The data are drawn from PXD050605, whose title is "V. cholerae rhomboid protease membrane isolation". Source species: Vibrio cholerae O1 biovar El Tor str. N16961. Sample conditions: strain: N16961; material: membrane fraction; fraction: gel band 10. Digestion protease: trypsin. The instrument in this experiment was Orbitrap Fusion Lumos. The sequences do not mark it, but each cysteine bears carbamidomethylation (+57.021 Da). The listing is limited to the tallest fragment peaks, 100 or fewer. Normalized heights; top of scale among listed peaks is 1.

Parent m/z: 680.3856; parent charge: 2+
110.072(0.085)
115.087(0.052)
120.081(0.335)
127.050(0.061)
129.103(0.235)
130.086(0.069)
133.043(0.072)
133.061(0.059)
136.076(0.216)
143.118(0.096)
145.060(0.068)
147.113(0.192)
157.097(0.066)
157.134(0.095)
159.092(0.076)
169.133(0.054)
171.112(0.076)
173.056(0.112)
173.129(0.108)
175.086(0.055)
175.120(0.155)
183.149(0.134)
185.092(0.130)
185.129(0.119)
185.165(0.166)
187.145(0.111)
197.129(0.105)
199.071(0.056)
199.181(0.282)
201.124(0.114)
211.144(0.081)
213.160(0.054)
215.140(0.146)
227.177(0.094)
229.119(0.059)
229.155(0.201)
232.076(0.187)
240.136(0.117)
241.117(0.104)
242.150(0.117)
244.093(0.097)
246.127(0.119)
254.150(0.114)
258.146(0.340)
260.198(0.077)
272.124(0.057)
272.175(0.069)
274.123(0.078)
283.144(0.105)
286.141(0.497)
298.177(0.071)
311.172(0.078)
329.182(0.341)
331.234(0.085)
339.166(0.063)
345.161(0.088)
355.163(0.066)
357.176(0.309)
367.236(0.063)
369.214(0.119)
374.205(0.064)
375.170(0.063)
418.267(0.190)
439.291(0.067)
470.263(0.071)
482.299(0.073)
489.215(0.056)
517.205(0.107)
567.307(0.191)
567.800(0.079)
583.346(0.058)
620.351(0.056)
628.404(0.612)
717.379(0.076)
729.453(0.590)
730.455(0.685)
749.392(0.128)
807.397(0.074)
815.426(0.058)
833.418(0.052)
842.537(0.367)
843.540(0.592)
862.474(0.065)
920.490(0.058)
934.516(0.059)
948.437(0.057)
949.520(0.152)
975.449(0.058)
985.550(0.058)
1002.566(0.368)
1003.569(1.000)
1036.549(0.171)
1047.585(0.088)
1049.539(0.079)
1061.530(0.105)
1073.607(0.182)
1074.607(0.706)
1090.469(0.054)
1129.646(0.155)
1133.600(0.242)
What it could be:
1. LIPSSIENALFR (confidence 90%)
Modified residues: none | Chemical formula: C62H102N16O18 | Theoretical neutral mass: 1358.7558 Da | Precursor mass error: +0.6 ppm | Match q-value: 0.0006 | Protein match: Toxin HigB-1 (higB-1, Q9KMG5) | Measured neutral mass: 1358.757 Da | Residues whose order the peaks leave open: N8-F11
Ions assigned:
- 120.08: Imm-F
- 199.18: a2
- 1133.60: y10
- 567.31: y10^2
- 1036.55: y9
- 175.12: y1
- 949.52: y8
- 749.39: y6
- 227.18: b2
- 862.47: y7
- 620.35: y5